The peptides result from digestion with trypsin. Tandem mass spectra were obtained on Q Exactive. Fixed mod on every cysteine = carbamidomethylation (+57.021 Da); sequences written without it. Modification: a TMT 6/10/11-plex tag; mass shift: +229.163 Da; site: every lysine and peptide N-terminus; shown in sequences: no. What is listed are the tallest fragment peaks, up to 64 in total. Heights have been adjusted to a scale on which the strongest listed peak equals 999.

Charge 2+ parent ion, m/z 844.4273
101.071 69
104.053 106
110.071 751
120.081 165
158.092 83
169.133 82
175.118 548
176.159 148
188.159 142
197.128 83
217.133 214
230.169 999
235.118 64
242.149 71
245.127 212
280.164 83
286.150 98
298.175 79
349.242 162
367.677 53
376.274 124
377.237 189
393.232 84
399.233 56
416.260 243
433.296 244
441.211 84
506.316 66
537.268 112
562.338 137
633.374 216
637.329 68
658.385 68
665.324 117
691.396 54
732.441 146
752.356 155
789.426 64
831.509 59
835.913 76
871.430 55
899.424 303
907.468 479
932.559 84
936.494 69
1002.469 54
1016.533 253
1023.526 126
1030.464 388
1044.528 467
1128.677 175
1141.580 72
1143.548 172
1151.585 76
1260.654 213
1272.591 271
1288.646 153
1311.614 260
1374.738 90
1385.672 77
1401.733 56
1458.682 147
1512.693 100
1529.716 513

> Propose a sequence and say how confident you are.
FCQSFMLELQR
Estimated confidence: confident
Runners-up: none close

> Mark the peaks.
101.071	immonium Q
104.053	immonium M
120.081	immonium F
158.092	y1-17
175.118	y1
230.169	tag ion
286.150	y2-17
349.242	a1
377.237	b1
399.233	y3-17
416.260	y3
537.268	b2
637.329	a3
658.385	y5
665.324	b3
752.356	b4
789.426	y6
835.913	parent-17^2
871.430	a5
899.424	b5
936.494	y7
1002.469	a6
1023.526	y8
1030.464	b6
1143.548	b7
1151.585	y9
1272.591	b8
1311.614	y10
1385.672	b9

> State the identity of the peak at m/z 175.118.
The identity of the m/z 175.118 peak is y1: the last residue (R), charge 1+.

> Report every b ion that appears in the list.
b1, b2, b3, b4, b5, b6, b7, b8 and b9.

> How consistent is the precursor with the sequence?
A theoretical m/z of 844.4285 puts the error at -1.4 ppm.